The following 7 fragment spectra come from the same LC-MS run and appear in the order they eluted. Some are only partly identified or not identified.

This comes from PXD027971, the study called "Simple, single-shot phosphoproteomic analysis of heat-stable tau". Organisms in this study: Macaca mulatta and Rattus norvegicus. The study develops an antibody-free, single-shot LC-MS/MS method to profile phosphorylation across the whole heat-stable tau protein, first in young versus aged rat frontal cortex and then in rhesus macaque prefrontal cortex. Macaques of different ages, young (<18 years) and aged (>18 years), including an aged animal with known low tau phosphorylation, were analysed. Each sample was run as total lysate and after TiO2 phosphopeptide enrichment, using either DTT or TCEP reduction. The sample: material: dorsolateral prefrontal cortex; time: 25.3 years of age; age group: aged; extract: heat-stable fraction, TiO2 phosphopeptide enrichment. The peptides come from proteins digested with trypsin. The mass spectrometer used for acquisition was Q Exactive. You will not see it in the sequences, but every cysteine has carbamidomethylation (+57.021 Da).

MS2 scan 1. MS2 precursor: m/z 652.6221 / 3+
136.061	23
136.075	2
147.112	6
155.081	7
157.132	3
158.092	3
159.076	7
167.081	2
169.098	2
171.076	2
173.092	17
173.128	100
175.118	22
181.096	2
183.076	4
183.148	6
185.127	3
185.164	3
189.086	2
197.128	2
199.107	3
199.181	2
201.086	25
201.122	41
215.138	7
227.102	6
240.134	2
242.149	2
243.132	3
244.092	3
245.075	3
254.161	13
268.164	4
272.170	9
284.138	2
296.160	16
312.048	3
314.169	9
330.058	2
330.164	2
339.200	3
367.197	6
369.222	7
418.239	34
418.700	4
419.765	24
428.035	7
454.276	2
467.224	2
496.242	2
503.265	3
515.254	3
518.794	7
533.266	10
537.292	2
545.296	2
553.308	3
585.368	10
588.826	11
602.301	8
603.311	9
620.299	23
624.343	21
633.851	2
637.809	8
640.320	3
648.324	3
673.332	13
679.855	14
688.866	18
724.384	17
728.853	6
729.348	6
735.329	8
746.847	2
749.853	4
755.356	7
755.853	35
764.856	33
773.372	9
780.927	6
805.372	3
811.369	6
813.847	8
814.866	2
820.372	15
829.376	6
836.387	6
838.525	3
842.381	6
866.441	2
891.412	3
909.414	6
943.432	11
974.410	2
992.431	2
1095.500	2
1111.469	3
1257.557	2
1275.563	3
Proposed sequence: SLEPRPWS(+79.97)STDSDGSVR, tentative; alternatively SLEPRPWSS(+79.97)TDSDGSVR, doubtful; alternatively SLEPRPWSST(+79.97)DSDGSVR, doubtful
Observed mass: 1954.844 Da
Peak annotations for the leading candidate: 173.128 [a2], 201.122 [b2], 418.239 [y4], 764.856 [y14-H3PO4++], 620.299 [y6], 175.118 [y1], 533.266 [y5], 735.329 [y7], 813.847 [y14++], 829.376 [y15-H3PO4++], 842.381 [b16-H3PO4++], 1275.563 [y12-H3PO4], 158.092 [y1-NH3], 515.254 [y5-H2O], 866.441 [b7], 992.431 [y10-H3PO4], 537.292 [PRPW internal], 330.164 [b3]

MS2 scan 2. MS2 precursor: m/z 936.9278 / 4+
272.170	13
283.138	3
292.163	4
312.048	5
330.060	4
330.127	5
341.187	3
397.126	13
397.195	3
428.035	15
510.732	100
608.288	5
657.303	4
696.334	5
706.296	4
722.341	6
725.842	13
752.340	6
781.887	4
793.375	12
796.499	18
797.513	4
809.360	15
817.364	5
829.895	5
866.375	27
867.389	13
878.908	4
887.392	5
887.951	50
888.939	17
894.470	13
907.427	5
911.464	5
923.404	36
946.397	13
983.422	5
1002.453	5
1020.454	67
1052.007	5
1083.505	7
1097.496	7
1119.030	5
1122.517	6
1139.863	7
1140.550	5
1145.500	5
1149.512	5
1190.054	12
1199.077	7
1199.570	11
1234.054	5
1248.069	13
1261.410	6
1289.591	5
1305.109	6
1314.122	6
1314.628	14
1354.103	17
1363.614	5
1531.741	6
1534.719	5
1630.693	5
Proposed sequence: ETPQGELRPEVAEDEVPRS(+79.97)PVAEEPGGGGSSSSEAK, fairly confident
Modified residues: phosphorylation on S19 | Monoisotopic mass: 3743.6800 Da | Observed mass: 3743.682 Da
Peak annotations: 510.732 [y12++], 1020.454 [y12], 923.404 [y11], 866.375 [y10], 1354.103 [b24-H2O++], 809.360 [y9], 1314.628 [b24-H3PO4++ isotope], 1190.054 [b21-NH3++], 1139.863 [y33+++], 1097.496 [y22++], 1314.122 [b24-H3PO4++], 752.340 [y8], 1149.512 [y13], 1534.719 [b14-NH3], 1289.591 [b23-H2O++], 983.422 [y20++], 608.288 [y6], 330.127 [AEE internal], 911.464 [b8], 1002.453 [y12-H2O], 283.138 [PQG internal]

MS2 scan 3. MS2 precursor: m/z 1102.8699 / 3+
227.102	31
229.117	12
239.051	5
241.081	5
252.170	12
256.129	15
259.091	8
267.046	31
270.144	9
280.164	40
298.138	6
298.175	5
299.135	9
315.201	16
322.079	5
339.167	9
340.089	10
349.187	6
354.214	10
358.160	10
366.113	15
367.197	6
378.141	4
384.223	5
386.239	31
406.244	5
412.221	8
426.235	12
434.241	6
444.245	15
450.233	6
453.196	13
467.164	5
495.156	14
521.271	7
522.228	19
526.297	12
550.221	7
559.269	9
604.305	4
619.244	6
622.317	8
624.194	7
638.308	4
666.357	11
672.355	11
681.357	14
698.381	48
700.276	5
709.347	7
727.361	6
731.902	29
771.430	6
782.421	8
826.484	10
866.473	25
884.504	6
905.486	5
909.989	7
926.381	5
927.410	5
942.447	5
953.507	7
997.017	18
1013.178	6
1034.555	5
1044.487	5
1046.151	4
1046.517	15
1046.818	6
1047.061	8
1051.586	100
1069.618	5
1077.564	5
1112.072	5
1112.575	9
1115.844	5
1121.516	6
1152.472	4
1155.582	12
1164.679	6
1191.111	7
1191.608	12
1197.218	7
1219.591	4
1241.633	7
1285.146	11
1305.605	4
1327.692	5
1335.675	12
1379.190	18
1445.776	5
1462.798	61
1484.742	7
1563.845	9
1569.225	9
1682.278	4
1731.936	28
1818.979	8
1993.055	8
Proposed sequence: ATS(+79.97)PLSTSTASMVSSSPATPSNIPQKPSQPAAK, fairly confident; alternatively AT(+79.97)SPLSTSTASMVSSSPATPSNIPQKPSQPAAK, doubtful
Modified residues: phosphorylation on S3 | Monoisotopic mass: 3305.5851 Da | Observed mass: 3305.588 Da
Peak annotations for the leading candidate: 1051.586 [y10], 1462.798 [y14], 698.381 [y7], 280.164 [PLS-H2O internal], 386.239 [y4], 731.902 [y14++], 1731.936 [y17], 866.473 [y17++], 522.228 [a5], 1379.190 [y28++], 997.017 [y20++], 256.129 [SPA internal], 681.357 [y7-NH3], 526.297 [y10++], 1191.608 [y24++ isotope], 1155.582 [y23++], 1335.675 [y27++], 1285.146 [y26++], 666.357 [PQKPSQ internal], 354.214 [PQK internal], 826.484 [y8], 340.089 [b3], 299.135 [PSN internal], 1563.845 [y15], 339.167 [b4-H3PO4], 270.144 [PAT internal], 1112.575 [y22++ isotope], 1993.055 [y20], 782.421 [y15++], 412.221 [PSNI internal], 1818.979 [y18], 1241.633 [y25++], 909.989 [y18++], 953.507 [y19++], 550.221 [b5], 1191.111 [y24++], 367.197 [PATP internal], 727.361 [b8-H3PO4], 619.244 [b6-H2O], 1164.679 [y11], 298.175 [PLS internal], 1034.555 [y10-NH3], 322.079 [b3-H2O], 1112.072 [y22++], 926.381 [b9], 1445.776 [y14-NH3], 378.141 [S(+79.97)PL internal]

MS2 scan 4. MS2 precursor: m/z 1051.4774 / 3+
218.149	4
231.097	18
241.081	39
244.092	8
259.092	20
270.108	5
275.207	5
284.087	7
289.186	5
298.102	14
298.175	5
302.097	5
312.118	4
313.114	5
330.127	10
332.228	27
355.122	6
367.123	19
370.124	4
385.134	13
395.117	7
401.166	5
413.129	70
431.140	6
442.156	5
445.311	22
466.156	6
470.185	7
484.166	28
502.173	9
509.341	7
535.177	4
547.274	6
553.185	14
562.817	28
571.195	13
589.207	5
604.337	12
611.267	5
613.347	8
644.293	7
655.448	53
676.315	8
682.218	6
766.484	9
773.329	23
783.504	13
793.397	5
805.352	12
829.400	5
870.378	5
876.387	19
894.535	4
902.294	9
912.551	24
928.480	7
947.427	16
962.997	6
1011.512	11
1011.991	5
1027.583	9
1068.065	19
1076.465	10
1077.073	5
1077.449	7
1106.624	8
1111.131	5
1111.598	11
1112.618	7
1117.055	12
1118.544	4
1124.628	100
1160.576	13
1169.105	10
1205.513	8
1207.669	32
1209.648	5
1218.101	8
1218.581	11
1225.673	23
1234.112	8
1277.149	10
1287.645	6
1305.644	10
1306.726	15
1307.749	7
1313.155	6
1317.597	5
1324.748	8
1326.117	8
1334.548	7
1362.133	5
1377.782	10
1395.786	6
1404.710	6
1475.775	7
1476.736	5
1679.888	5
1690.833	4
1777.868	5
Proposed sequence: EEGDASEDSPLSSASSQAVT(+79.97)PDEQPILGKK, leaning; alternatively EEGDASEDSPLSSASS(+79.97)QAVTPDEQPILGKK, doubtful; alternatively EEGDASEDSPLSSAS(+79.97)SQAVTPDEQPILGKK, doubtful
Observed mass: 3151.410 Da
Peak annotations for the leading candidate: 1124.628 [y10], 413.129 [b4-H2O], 655.448 [y6], 241.081 [b2-H2O], 1207.669 [y11-H3PO4], 484.166 [b5-H2O], 562.817 [y10++], 332.228 [y3], 912.551 [y8], 445.311 [y4], 259.092 [b2], 1068.065 [y21-H3PO4++], 231.097 [a2], 1306.726 [y12-H3PO4], 298.102 [b3-H2O], 571.195 [b6-H2O], 783.504 [y7], 1160.576 [y22++], 604.337 [y11-H3PO4++], 1117.055 [y21++], 1377.782 [y13-H3PO4], 1305.644 [y11], 1169.105 [y23-H3PO4++], 1027.583 [y9], 766.484 [y7-NH3], 502.173 [b5], 902.294 [b9-H2O], 1326.117 [y25++], 1106.624 [y10-H2O], 244.092 [GDA internal], 284.087 [EGD-H2O internal], 470.185 [PDEQ internal], 509.341 [PILGK internal], 1404.710 [y12], 962.997 [y19-H3PO4++], 431.140 [b4], 589.207 [b6], 1679.888 [y16-H3PO4], 298.175 [SPL internal], 793.397 [y14-H2O++], 1011.991 [y19++], 302.097 [EGD internal], 1777.868 [y16], 1317.597 [y25-NH3++], 275.207 [y2], 894.535 [y8-H2O], 1690.833 [y15]

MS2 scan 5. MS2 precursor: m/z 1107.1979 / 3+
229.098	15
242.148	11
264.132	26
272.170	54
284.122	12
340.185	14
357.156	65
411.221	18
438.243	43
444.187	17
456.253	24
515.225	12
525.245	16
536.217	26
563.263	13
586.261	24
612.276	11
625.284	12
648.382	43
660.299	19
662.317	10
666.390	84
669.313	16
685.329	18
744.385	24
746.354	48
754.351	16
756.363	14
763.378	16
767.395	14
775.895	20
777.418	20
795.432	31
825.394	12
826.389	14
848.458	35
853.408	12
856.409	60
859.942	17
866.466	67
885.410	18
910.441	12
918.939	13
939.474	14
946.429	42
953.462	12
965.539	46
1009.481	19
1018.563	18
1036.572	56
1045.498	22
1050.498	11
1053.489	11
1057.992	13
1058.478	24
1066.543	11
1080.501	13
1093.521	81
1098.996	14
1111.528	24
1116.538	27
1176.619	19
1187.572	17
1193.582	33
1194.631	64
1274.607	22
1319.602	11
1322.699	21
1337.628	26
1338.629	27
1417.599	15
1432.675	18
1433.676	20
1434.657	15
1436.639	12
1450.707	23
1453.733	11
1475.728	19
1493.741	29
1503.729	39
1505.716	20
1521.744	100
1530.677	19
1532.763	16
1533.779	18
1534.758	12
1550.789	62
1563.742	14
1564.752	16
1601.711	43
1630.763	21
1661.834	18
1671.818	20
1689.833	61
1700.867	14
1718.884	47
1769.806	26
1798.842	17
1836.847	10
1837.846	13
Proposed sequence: LAGAEEERPGT(+79.97)PELAPAPMQSAAVAEPLPSPR, fairly confident
Modified residues: phosphorylation on T11 | Monoisotopic mass: 3318.5956 Da | Species: Macaca mulatta | Observed mass: 3318.572 Da
Peak annotations: 666.390 [y6], 1093.521 [b11-H3PO4], 866.466 [y8], 357.156 [PMQ internal], 1194.631 [y12], 1550.789 [y15], 856.409 [b8], 1036.572 [y10], 272.170 [y2], 1718.884 [y17], 965.539 [y9], 648.382 [y6-H2O], 438.243 [y4-H2O], 1601.711 [b15], 1503.729 [b15-H3PO4], 848.458 [y8-H2O], 795.432 [y7], 1769.806 [b17], 586.261 [PMQSAA internal], 456.253 [y4], 1322.699 [y13], 777.418 [y7-H2O], 775.895 [y15++], 1671.818 [b17-H3PO4], 1475.728 [b30-H3PO4++], 1176.619 [y12-H2O], 1530.677 [b14], 1018.563 [y10-H2O], 1432.675 [b28++], 1533.779 [y15-NH3], 411.221 [PELA internal], 885.410 [b17++], 859.942 [y17++], 444.187 [PMQS internal], 525.245 [PAPMQ internal], 1532.763 [y15-H2O], 229.098 [PM internal], 1417.599 [b13], 1700.867 [y17-H2O], 767.395 [y15-NH3++], 340.185 [PEL internal], 515.225 [PMQSA internal], 953.462 [b9], 242.148 [b3], 1453.733 [y14], 612.276 [PAPMQS internal], 1319.602 [b13-H3PO4]

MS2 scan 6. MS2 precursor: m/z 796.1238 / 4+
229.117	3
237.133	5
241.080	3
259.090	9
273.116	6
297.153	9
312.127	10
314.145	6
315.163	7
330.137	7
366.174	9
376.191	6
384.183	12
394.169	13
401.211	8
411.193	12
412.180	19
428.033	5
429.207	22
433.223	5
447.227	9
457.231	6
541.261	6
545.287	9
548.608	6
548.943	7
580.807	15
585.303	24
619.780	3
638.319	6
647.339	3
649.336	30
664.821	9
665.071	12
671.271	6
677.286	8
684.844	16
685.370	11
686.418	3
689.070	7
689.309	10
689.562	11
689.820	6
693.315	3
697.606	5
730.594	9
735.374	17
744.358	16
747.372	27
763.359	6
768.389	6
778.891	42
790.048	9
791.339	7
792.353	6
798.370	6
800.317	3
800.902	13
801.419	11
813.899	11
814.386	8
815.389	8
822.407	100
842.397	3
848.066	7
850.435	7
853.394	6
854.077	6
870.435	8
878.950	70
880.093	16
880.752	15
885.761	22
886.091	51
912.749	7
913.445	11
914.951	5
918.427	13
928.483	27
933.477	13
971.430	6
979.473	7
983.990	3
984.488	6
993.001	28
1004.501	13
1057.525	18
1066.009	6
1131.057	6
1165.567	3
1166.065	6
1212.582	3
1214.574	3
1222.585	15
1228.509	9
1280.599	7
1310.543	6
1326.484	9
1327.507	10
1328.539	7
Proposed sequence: VGGTNPNGGS(+79.97)FEEVLSSTAHASAQSLAGGSRR, confident
Modified residues: phosphorylation on S10 | Monoisotopic mass: 3180.4585 Da | Observed mass: 3180.466 Da
Peak annotations: 822.407 [y17++], 878.950 [y18++], 778.891 [y16++], 649.336 [y13++], 993.001 [y20++], 928.483 [y19++], 429.207 [b5], 412.180 [b5-NH3], 1057.525 [y21++], 735.374 [y15++], 684.844 [y14++], 1222.585 [y25-H3PO4++], 580.807 [y12++], 918.427 [y27+++], 411.193 [b5-H2O], 813.899 [y17-NH3++], 259.090 [EE internal], 1228.509 [b13-H3PO4], 1326.484 [b13], 297.153 [b4-H2O], 545.287 [y11++], 401.211 [a5], 870.435 [y18-NH3++], 330.137 [GGTN internal], 315.163 [b4], 848.066 [y25+++], 548.943 [y17+++ isotope], 984.488 [y20-NH3++], 1166.065 [y23-H3PO4++ isotope], 548.608 [y17+++], 1131.057 [y22++], 273.116 [GTN internal], 433.223 [y13+++], 983.990 [y20-H2O++], 1165.567 [y23-H3PO4++], 229.117 [EV internal], 241.080 [EE-H2O internal]

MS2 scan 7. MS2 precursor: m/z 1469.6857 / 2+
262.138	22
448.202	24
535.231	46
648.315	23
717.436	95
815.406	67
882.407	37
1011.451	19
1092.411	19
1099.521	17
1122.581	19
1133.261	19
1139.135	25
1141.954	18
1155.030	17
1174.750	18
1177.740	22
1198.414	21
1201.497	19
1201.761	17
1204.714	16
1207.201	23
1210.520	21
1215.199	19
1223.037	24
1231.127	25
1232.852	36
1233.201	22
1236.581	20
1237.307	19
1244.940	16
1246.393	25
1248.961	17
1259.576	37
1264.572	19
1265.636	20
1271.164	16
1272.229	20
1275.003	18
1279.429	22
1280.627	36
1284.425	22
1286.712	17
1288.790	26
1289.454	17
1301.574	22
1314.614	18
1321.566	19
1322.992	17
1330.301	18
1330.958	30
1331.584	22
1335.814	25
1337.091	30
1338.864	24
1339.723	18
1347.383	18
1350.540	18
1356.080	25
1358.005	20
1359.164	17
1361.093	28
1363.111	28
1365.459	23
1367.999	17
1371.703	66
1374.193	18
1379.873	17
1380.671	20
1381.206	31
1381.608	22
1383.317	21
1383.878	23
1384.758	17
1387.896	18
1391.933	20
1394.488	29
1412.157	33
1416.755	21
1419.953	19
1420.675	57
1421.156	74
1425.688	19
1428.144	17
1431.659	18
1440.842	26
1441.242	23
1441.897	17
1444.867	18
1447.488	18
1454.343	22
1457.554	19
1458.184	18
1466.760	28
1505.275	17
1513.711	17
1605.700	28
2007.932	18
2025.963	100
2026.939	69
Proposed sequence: VLS(+79.97)PLRS(+79.97)PPLIGSESAYESFLSADDK, fairly confident
Modified residues: phosphorylation on S3 and phosphorylation on S7 | Monoisotopic mass: 2937.3450 Da | Observed mass: 2937.357 Da
Peak annotations: 2025.963 [y19], 815.406 [b7-H3PO4], 1420.675 [p-H3PO4++], 535.231 [y5], 882.407 [y8], 1605.700 [y15], 1231.127 [y23-H3PO4++], 1223.037 [y22-NH3++], 448.202 [y4], 648.315 [y6], 262.138 [y2], 1122.581 [b10-H3PO4], 1011.451 [y9], 2007.932 [y19-H2O], 1314.614 [y24-H3PO4++]